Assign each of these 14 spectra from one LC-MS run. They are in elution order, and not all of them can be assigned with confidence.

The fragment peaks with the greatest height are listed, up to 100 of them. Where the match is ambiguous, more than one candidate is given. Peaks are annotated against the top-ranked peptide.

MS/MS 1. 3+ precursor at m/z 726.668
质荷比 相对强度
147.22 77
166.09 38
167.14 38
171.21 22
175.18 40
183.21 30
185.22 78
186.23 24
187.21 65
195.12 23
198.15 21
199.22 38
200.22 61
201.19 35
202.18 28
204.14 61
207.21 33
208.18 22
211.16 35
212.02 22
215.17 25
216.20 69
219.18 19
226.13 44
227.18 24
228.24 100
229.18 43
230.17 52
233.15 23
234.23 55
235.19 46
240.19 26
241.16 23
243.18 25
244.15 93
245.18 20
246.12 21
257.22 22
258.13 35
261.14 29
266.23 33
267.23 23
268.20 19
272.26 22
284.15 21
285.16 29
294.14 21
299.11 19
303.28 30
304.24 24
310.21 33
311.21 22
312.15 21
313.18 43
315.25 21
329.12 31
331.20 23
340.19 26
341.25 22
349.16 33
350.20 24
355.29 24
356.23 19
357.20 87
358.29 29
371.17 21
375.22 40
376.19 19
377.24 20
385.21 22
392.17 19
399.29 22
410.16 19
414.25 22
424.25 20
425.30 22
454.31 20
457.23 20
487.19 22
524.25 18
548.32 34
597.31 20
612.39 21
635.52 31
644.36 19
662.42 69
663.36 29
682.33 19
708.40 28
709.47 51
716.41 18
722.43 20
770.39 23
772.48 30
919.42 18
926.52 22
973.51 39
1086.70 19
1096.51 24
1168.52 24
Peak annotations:
m/z 228.24: b2
m/z 357.20: b3
m/z 147.22: y1
m/z 200.22: a2
m/z 234.23: y2
m/z 973.51: y9
m/z 211.16: b2-NH3
m/z 548.32: y5
m/z 635.52: y6
m/z 772.48: y7
m/z 358.29: b3 M+1
m/z 340.19: b3-NH3
m/z 644.36: y12++
m/z 1086.70: y10
m/z 716.41: b6
Ranked matches:
#1 INEMNNSSSNLSNHSSNLSK isolated at M+1	99%

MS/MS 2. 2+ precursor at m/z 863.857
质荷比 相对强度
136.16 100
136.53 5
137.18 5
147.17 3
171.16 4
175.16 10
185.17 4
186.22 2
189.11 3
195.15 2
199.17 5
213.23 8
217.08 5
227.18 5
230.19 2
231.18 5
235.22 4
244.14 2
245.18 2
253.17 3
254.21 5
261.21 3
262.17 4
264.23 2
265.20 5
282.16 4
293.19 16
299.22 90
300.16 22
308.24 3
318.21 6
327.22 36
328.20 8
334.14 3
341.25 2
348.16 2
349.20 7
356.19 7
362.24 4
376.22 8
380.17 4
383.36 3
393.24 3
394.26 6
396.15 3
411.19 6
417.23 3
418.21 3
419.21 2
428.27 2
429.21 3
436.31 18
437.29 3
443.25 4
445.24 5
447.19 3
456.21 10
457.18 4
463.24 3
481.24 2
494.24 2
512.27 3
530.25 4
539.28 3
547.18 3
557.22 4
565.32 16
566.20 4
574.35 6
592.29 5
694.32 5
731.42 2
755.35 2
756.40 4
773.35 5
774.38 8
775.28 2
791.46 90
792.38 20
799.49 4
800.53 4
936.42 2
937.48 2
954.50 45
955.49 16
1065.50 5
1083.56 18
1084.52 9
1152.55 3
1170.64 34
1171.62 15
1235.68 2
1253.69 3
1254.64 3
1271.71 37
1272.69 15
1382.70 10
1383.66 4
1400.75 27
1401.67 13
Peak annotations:
m/z 791.46: y7
m/z 299.22: a2
m/z 954.50: y8
m/z 1271.71: y11
m/z 327.22: b2
m/z 1170.64: y10
m/z 1400.75: y12
m/z 792.38: y7 M+1
m/z 1083.56: y9
m/z 436.31: y4
m/z 565.32: y5
m/z 955.49: y8 M+1
m/z 1171.62: y10 M+1
m/z 1272.69: y11 M+1
m/z 1401.67: y12 M+1
m/z 1382.70: y12-H2O
m/z 456.21: b3
m/z 175.16: y1
m/z 1084.52: y9 M+1
m/z 774.38: y7-NH3
m/z 349.20: y3
m/z 694.32: y6
m/z 1065.50: y9-H2O
m/z 457.18: b3 M+1
m/z 262.17: y2
m/z 557.22: b4
m/z 566.20: y5 M+1
m/z 539.28: b4-H2O
m/z 1253.69: y11-H2O
m/z 1152.55: y10-H2O
m/z 437.29: y4 M+1
m/z 428.27: a3
m/z 937.48: y8-NH3
m/z 936.42: b7
m/z 755.35: b6-H2O
m/z 775.28: y7-NH3 M+1
Ranked matches:
#1 YYETSEYPEESSSR	99%

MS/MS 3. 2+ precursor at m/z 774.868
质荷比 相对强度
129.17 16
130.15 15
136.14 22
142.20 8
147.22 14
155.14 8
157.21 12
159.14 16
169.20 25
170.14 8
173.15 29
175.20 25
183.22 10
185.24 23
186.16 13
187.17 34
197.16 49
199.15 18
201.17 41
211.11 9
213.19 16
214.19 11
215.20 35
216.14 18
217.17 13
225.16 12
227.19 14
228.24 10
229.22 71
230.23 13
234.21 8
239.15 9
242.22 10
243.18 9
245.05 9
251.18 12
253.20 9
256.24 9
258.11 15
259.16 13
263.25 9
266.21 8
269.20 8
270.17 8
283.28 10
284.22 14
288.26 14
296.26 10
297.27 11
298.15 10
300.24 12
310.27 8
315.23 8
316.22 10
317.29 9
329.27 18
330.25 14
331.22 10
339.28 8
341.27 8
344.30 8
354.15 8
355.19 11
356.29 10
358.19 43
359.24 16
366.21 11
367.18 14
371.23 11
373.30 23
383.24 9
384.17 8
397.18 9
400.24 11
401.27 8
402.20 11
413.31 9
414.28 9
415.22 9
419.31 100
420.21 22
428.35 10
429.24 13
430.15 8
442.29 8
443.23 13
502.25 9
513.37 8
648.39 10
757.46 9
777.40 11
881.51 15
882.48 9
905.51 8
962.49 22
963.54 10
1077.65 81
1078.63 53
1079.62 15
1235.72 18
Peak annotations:
m/z 419.31: y3
m/z 1077.65: y9
m/z 1078.63: y9 M+1
m/z 197.16: b2-H2O
m/z 215.20: b2
m/z 187.17: a2
m/z 175.20: y1
m/z 420.21: y3 M+1
m/z 962.49: y8
m/z 1235.72: y11
m/z 157.21: y1-H2O
m/z 371.23: b4
m/z 777.40: y6
m/z 296.26: b3-H2O
m/z 648.39: y5
m/z 963.54: y8 M+1
m/z 905.51: y7
Ranked matches:
#1 LTVGTN(deam)GQENDPFR	98%

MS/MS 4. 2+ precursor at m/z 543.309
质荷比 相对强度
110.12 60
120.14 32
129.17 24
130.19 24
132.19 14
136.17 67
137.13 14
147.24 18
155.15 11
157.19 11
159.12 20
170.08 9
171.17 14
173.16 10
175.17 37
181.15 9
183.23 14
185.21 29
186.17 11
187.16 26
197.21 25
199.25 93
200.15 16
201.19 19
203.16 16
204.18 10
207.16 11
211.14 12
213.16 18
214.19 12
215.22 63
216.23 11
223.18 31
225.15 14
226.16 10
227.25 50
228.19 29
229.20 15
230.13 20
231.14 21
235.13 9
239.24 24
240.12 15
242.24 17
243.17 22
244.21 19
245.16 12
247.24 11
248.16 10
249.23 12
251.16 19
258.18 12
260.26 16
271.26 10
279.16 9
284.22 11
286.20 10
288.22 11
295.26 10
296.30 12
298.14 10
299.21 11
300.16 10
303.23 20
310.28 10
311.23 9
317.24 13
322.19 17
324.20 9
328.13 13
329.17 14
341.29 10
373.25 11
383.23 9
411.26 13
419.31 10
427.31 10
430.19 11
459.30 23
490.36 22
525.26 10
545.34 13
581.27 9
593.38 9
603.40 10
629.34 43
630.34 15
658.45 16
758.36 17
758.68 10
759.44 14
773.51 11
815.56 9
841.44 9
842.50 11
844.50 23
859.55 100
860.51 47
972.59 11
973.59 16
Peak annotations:
m/z 859.55: y7
m/z 199.25: a2
m/z 110.12: imm. H
m/z 227.25: b2
m/z 860.51: y7 M+1
m/z 629.34: y5
m/z 175.17: y1
m/z 120.14: imm. F
m/z 459.30: y3
m/z 322.19: y2
m/z 758.36: y6
m/z 630.34: y5 M+1
m/z 972.59: y8
m/z 157.19: y1-H2O
m/z 842.50: y7-NH3
m/z 310.28: b3-H2O
m/z 841.44: y7-H2O
Ranked matches:
#1 ILTEGLHFR	99%

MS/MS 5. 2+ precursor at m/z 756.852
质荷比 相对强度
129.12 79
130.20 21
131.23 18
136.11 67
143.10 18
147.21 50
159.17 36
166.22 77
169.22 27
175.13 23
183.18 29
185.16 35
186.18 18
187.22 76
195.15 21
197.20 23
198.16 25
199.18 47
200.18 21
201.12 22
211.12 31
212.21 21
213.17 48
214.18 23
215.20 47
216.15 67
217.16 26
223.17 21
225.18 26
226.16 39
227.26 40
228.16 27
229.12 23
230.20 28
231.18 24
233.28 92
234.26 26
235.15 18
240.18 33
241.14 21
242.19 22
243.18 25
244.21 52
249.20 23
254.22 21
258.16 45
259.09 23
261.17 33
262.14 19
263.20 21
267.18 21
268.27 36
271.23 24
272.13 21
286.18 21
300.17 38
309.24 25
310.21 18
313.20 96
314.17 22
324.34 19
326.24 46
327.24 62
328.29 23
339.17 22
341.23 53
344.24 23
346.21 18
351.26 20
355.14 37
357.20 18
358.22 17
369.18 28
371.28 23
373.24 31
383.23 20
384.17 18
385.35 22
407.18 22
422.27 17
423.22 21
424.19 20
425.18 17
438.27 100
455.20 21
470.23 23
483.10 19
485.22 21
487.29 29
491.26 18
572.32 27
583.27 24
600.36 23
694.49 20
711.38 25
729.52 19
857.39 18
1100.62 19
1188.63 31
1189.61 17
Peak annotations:
m/z 313.20: y2
m/z 166.22: y1
m/z 216.15: a2
m/z 244.21: b2
m/z 227.26: b2-NH3
m/z 226.16: b2-H2O
m/z 355.14: b3-H2O
m/z 373.24: b3
m/z 487.29: b4
m/z 572.32: a5
m/z 711.38: b6-NH3
m/z 583.27: b5-NH3
m/z 600.36: b5
m/z 470.23: b4-NH3
m/z 423.22: y3-H2O
m/z 857.39: b7
Ranked matches:
#1 DKENLQEQSQFF	90%

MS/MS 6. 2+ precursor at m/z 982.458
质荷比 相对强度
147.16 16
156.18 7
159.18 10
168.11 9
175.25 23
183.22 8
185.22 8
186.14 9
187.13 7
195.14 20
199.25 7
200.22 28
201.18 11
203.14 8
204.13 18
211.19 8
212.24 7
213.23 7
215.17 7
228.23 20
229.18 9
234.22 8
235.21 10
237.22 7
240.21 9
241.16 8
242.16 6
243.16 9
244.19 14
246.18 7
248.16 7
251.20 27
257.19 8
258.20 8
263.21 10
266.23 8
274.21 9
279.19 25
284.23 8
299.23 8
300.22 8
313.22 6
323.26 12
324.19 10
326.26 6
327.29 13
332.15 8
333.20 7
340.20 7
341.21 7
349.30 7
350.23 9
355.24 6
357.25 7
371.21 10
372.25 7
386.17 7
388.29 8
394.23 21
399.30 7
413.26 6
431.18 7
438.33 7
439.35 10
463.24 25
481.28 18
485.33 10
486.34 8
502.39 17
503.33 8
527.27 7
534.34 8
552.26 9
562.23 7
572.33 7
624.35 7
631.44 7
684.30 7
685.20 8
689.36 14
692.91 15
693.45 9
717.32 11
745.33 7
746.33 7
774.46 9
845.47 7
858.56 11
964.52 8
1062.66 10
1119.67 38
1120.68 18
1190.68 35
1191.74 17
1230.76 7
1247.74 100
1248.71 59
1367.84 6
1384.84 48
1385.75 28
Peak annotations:
m/z 1247.74: y12
m/z 1248.71: y12 M+1
m/z 1384.84: y13
m/z 1119.67: y10
m/z 1190.68: y11
m/z 1385.75: y13 M+1
m/z 251.20: a2
m/z 279.19: b2
m/z 463.24: b4-H2O
m/z 175.25: y1
m/z 394.23: b3
m/z 481.28: b4
m/z 1120.68: y10 M+1
m/z 1191.74: y11 M+1
m/z 502.39: y4
m/z 692.91: y13++
m/z 689.36: a6
m/z 717.32: b6
m/z 858.56: y7
m/z 371.21: y3-NH3
m/z 1062.66: y9
m/z 485.33: y4-NH3
m/z 274.21: y2
m/z 552.26: a5
m/z 774.46: b7
m/z 257.19: y2-NH3
m/z 388.29: y3
m/z 503.33: y4 M+1
m/z 845.47: b8
m/z 745.33: y6
m/z 1230.76: y12-NH3
m/z 631.44: y5
m/z 1367.84: y13-NH3
Ranked matches:
#1 MFDSVHGAGGFLNENNVR	99%

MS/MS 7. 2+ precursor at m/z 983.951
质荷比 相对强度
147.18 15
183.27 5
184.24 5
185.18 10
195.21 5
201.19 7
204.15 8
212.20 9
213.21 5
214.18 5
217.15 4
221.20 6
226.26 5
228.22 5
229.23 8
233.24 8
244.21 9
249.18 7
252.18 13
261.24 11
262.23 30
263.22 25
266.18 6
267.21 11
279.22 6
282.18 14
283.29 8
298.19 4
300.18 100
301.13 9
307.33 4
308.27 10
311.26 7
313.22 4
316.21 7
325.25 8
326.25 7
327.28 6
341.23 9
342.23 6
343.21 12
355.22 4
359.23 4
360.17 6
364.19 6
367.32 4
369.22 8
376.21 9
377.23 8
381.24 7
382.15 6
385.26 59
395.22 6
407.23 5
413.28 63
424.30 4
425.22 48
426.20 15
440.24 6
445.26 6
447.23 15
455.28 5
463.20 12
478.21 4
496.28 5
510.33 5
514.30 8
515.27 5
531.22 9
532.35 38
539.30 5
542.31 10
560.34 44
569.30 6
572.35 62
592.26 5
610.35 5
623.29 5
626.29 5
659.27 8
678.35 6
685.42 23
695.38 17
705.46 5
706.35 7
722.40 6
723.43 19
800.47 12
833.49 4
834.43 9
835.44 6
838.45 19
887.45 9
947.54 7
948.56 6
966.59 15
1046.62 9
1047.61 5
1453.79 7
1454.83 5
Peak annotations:
m/z 308.27: b3-NH3
m/z 1046.62: b9
m/z 834.43: b7
m/z 212.20: b2
m/z 325.25: b3
m/z 514.30: y4
m/z 706.35: b6
m/z 1453.79: b12
m/z 947.54: b8
m/z 678.35: a6
m/z 440.24: b4
m/z 835.44: b7 M+1
m/z 569.30: b5
m/z 360.17: y3-NH3
m/z 1454.83: b12 M+1
m/z 184.24: a2
m/z 195.21: b2-NH3
m/z 496.28: y4-H2O
m/z 626.29: y5-NH3
m/z 1047.61: b9 M+1
m/z 359.23: y3-H2O
Ranked matches:
#1 NPIDEHQLVYDEHNPF	90%

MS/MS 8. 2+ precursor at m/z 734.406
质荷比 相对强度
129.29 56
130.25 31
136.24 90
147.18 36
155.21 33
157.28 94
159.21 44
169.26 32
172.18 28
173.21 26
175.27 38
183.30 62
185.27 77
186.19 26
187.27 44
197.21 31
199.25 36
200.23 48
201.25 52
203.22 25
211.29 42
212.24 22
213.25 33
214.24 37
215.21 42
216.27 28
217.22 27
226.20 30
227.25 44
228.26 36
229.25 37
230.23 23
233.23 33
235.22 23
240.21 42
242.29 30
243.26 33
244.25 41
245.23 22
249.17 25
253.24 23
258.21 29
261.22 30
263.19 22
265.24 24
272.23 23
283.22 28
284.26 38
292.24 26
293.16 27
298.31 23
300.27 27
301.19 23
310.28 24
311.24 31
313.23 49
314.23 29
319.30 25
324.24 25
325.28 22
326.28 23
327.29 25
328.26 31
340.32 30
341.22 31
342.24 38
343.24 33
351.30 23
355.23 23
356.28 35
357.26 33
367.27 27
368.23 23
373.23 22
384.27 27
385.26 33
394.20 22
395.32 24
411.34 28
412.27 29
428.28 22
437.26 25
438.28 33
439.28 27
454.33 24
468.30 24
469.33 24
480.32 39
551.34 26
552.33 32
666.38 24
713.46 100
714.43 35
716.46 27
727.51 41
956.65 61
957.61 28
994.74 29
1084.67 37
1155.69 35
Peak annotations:
m/z 713.46: y7
m/z 157.28: a2 or y1-H2O
m/z 185.27: b2
m/z 956.65: y9
m/z 313.23: b3
m/z 159.21: imm. W
m/z 175.27: y1
m/z 214.24: y2-H2O
m/z 1084.67: y10
m/z 1155.69: y11
m/z 714.43: y7 M+1
m/z 552.33: b6-NH3
m/z 957.61: y9 M+1
m/z 384.27: b4
m/z 367.27: b4-NH3
m/z 551.34: b6-H2O
m/z 319.30: y3
Ranked matches:
#1 AIQAQGWPIALSGR	99%

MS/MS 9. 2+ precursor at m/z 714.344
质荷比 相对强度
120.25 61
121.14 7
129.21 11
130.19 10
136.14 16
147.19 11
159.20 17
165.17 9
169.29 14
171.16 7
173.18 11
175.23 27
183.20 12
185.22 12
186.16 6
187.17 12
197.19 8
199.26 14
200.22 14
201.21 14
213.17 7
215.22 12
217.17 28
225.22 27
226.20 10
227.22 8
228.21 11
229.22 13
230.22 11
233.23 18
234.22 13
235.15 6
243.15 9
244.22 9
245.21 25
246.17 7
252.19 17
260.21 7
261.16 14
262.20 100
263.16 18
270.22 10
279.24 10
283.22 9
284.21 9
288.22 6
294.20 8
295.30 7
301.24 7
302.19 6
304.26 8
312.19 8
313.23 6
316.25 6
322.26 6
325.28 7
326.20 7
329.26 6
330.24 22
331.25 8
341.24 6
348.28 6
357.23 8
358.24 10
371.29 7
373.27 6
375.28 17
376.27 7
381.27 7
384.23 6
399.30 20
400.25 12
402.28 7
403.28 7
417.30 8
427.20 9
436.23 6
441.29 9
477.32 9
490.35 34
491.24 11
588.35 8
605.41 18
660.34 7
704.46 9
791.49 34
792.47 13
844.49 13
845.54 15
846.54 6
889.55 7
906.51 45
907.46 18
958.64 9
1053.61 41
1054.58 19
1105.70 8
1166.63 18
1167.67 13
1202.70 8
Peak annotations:
m/z 262.20: b2
m/z 906.51: y8
m/z 1053.61: y9
m/z 490.35: y4
m/z 791.49: y7
m/z 175.23: y1
m/z 245.21: b2-NH3
m/z 1054.58: y9 M+1
m/z 605.41: y5
m/z 907.46: y8 M+1
m/z 1166.63: y10
m/z 375.28: b3
m/z 792.47: y7 M+1
m/z 1167.67: y10 M+1
m/z 491.24: y4 M+1
m/z 358.24: b3-NH3
m/z 704.46: y6
m/z 244.22: b2-H2O
m/z 588.35: y5-NH3
m/z 304.26: y2
m/z 357.23: b3-H2O
m/z 889.55: y8-NH3
m/z 403.28: y3
Ranked matches:
#1 FNLFDSVDSVER	99%

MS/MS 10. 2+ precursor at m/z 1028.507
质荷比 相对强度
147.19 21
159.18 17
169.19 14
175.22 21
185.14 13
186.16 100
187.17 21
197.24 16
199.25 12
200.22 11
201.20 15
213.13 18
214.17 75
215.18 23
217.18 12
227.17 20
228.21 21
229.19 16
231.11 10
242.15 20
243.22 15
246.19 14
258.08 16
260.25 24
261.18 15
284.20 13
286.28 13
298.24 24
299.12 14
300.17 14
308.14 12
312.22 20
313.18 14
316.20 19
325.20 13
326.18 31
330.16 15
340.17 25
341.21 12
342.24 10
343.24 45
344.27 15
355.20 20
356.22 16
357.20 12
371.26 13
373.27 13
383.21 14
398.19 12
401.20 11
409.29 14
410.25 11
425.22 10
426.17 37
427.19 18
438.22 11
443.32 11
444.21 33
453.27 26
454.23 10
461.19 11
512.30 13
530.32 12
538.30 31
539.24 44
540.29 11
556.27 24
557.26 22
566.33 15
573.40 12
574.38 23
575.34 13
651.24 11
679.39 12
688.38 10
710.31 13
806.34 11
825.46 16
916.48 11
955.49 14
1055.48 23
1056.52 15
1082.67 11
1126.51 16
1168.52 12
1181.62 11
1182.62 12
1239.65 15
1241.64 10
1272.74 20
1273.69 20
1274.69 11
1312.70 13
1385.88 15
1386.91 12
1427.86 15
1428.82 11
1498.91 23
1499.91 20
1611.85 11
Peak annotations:
m/z 186.16: a2
m/z 214.17: b2
m/z 343.24: b3
m/z 539.24: b5-H2O
m/z 426.17: b4-H2O
m/z 444.21: b4
m/z 326.18: b3-NH3
m/z 260.25: y2
m/z 1498.91: y13
m/z 147.19: y1
m/z 1499.91: y13 M+1
m/z 825.46: y7
m/z 197.24: b2-NH3
m/z 1427.86: y12
m/z 955.49: b9-H2O
m/z 373.27: y3
m/z 325.20: b3-H2O
m/z 1312.70: y11
m/z 573.40: y5
m/z 1611.85: y14
m/z 1082.67: y9
m/z 1428.82: y12 M+1
m/z 1181.62: y10
m/z 688.38: y6
Ranked matches:
#1 NVETLADMVQEHDEAILK isolated at M+1	95%

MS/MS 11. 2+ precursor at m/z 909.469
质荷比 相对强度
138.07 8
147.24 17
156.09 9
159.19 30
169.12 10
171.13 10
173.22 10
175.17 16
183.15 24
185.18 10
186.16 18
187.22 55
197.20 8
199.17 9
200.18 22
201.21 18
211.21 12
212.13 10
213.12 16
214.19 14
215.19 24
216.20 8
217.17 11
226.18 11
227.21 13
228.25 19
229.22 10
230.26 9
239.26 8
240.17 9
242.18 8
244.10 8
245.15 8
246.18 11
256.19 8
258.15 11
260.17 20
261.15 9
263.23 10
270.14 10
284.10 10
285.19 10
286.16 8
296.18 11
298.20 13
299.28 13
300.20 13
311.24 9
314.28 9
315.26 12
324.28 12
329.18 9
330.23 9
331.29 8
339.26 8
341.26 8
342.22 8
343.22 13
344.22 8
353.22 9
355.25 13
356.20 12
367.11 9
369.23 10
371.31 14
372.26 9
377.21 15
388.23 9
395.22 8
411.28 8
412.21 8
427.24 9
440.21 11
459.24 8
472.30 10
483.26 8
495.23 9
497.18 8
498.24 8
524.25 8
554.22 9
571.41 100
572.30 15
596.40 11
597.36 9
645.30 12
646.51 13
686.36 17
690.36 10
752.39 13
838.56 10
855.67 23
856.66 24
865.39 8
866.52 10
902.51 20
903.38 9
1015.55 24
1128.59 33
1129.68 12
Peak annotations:
m/z 571.41: y5
m/z 187.22: a2
m/z 1128.59: y10
m/z 215.19: b2
m/z 1015.55: y9
m/z 902.51: y8
m/z 686.36: y6
m/z 175.17: y1
m/z 572.30: y5 M+1
m/z 1129.68: y10 M+1
m/z 246.18: y2
m/z 690.36: b6
m/z 903.38: y8 M+1
m/z 459.24: b4-H2O
m/z 197.20: b2-H2O
Ranked matches:
#1 TIFDNVLITDDPEVAR	99%

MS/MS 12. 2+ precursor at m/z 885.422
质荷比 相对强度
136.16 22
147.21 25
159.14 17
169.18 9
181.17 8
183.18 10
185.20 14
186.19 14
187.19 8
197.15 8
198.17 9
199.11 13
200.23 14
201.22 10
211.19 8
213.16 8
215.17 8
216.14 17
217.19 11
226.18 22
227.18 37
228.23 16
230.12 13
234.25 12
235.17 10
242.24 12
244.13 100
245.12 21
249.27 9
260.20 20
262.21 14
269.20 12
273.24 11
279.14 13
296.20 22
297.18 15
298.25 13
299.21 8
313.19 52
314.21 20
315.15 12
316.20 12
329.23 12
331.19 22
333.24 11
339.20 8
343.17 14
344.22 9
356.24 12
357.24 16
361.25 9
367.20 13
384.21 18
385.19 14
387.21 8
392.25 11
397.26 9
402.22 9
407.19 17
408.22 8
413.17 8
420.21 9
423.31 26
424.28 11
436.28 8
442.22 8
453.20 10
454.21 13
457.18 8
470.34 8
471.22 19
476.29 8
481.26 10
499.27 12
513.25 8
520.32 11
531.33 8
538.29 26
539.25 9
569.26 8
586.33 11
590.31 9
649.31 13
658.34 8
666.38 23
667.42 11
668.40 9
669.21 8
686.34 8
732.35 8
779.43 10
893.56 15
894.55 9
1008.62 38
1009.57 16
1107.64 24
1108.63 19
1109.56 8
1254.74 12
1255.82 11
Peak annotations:
m/z 244.13: b2
m/z 313.19: b3-H2O
m/z 1008.62: y8
m/z 227.18: b2-NH3
m/z 423.31: y3
m/z 538.29: y4
m/z 147.21: y1
m/z 1107.64: y9
m/z 666.38: y5
m/z 226.18: b2-H2O
m/z 136.16: imm. Y
m/z 331.19: b3
m/z 260.20: y2
m/z 1108.63: y9 M+1
m/z 384.21: b4-H2O
m/z 216.14: a2
m/z 1009.57: y8 M+1
m/z 893.56: y7
m/z 499.27: b5-NH3
m/z 242.24: y2-H2O
m/z 1254.74: y10
m/z 667.42: y5 M+1
m/z 1255.82: y10 M+1
m/z 520.32: y4-H2O
m/z 779.43: y6
m/z 539.25: y4 M+1
m/z 402.22: b4
m/z 894.55: y7 M+1
Ranked matches:
#1 DQSANFVN(deam)NIQDYIK	65%
#2 DQSANFVNN(deam)IQDYIK	30%

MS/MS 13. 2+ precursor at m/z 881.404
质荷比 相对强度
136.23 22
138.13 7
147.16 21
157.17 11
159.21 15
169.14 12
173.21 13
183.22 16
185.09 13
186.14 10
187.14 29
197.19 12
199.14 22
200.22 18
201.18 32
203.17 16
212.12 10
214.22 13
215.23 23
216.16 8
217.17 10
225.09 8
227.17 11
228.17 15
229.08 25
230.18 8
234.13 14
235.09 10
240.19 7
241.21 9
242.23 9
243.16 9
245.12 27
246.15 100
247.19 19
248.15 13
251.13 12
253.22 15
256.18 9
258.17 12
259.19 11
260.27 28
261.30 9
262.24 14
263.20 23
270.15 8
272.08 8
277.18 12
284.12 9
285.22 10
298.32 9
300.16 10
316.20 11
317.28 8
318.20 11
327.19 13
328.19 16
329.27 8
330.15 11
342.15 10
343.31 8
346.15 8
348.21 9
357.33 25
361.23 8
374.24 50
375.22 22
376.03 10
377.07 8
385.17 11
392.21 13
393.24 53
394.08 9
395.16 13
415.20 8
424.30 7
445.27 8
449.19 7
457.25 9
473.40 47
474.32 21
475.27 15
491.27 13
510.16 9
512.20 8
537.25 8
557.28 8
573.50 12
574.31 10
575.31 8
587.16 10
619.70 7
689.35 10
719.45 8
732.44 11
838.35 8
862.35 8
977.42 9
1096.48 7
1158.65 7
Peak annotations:
m/z 246.15: b2
m/z 393.24: b3
m/z 374.24: y3
m/z 473.40: y4
m/z 260.27: y2
m/z 229.08: b2-NH3
m/z 147.16: y1
m/z 228.17: b2-H2O
m/z 242.23: y2-H2O
m/z 394.08: b3 M+1
m/z 719.45: y6
Ranked matches:
#1 MNFMQM(ox)DEFVVNLK	98%

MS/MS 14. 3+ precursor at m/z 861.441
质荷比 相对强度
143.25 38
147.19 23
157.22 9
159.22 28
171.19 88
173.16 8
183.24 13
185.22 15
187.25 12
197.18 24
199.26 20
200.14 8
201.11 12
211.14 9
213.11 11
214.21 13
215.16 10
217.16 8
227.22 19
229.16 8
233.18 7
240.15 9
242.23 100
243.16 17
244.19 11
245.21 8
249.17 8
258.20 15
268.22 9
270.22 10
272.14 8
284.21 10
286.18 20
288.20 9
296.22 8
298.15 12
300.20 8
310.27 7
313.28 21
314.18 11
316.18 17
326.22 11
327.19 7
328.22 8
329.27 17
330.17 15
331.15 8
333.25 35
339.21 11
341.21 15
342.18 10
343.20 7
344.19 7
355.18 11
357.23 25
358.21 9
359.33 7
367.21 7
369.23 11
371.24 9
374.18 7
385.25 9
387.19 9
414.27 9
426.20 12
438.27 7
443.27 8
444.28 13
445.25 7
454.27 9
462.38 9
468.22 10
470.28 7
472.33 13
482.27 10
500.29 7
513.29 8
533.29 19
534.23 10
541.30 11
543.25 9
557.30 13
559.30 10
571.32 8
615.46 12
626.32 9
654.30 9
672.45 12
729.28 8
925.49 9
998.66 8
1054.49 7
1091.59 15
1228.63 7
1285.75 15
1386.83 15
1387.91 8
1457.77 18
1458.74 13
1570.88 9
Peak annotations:
m/z 242.23: b3
m/z 171.19: b2
m/z 143.25: a2
m/z 333.25: y2
m/z 159.22: imm. W
m/z 147.19: y1
m/z 313.28: a4
m/z 533.29: y4
m/z 1457.77: y14
m/z 1285.75: y12
m/z 341.21: b4
m/z 1386.83: y13
m/z 1091.59: y10
m/z 1458.74: y14 M+1
m/z 214.21: a3
m/z 444.28: y3-H2O
m/z 462.38: y3
m/z 626.32: b7
m/z 1570.88: y15
m/z 513.29: b6
m/z 1387.91: y13 M+1
m/z 1228.63: y11
m/z 374.18: y6++
m/z 438.27: b5-H2O
Ranked matches:
#1 VAAVN(deam)GIADSLIATGHSDAATIAEWK	95%

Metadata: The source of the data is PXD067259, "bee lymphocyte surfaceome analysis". The sample under study is from Apis mellifera. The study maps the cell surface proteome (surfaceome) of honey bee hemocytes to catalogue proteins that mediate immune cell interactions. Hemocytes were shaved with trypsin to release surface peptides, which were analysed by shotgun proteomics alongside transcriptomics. Experimental condition: material: hemocytes; extract: cell-surface tryptic shaving peptides. Proteins were subjected to digestion with trypsin. Data were collected with HCD fragmentation on Orbitrap Exploris 240. MS2 resolution: low (0.5 m/z tolerance).